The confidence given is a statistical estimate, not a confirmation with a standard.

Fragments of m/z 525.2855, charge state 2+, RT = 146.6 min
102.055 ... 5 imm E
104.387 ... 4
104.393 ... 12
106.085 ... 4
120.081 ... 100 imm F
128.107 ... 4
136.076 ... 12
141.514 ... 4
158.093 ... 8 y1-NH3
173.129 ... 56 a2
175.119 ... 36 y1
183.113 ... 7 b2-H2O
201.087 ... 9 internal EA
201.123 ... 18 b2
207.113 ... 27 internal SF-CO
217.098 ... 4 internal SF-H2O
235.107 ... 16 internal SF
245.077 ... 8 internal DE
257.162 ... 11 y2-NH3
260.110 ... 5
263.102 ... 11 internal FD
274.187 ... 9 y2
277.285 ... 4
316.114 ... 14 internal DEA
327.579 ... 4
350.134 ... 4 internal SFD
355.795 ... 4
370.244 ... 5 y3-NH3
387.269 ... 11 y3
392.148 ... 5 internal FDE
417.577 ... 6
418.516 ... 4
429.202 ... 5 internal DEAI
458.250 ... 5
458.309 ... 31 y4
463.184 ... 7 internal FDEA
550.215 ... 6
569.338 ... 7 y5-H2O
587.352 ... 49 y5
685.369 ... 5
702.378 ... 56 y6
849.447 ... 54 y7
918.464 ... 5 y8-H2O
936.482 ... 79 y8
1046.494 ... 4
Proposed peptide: ISFDEAIVR, probability 0.99
Modifications: none
Molecular formula: C47H76N12O15
Theoretical neutral mass: 1048.5553 Da
Precursor error: +1.1 ppm
Explained intensity: 89%
Bond coverage: 8 of 8
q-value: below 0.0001
Source protein: Uridylate kinase (pyrH, Q7WJ92)
Residues: 184-192
Precursor neutral mass: 1048.556 Da
Order not fixed by the main ion series: none

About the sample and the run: Sample from Bordetella bronchiseptica. Sample details: material: cells; medium: Stainer-Scholte medium. Peptides were generated by digestion with trypsin. Source instrument: Q Exactive.